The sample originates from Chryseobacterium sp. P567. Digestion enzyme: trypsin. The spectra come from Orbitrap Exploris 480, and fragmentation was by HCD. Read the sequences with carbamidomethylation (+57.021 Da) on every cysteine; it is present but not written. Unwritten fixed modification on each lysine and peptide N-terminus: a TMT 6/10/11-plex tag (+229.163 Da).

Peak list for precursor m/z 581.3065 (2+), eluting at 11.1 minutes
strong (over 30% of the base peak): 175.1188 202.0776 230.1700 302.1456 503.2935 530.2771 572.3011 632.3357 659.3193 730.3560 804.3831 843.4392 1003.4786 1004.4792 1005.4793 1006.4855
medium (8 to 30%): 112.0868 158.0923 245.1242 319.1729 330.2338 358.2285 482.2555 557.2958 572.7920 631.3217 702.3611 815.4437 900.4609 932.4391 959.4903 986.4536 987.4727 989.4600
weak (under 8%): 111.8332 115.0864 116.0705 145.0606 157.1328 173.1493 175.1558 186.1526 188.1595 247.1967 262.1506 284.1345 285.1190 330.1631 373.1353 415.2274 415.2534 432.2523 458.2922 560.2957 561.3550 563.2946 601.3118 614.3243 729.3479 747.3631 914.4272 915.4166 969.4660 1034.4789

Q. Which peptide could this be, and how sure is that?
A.
- QGDEAIGSR (99%)

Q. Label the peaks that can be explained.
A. 175.1188 (y1), 262.1506 (y2), 319.1729 (y3), 432.2523 (y4), 503.2935 (y5), 632.3357 (y6), 747.3631 (y7), 804.3831 (y8), 358.2285 (b1), 415.2534 (b2), 530.2771 (b3), 659.3193 (b4), 730.3560 (b5), 843.4392 (b6), 900.4609 (b7), 158.0923 (y1-NH3), 245.1242 (y2-NH3), 302.1456 (y3-NH3), 415.2274 (y4-NH3), 614.3243 (y6-H2O), 729.3479 (y7-H2O), 330.2338 (a1), 631.3217 (a4), 702.3611 (a5), 815.4437 (a6), 572.3011 (parent-H2O(2+)), 572.7920 (parent-NH3(2+)), 145.0606 (internal GS), 373.1353 (internal GDEA), 112.0868 (immonium R-NH3), 230.1700 (intact tag)

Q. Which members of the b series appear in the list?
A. b1, b2, b3, b4, b5, b6 and b7.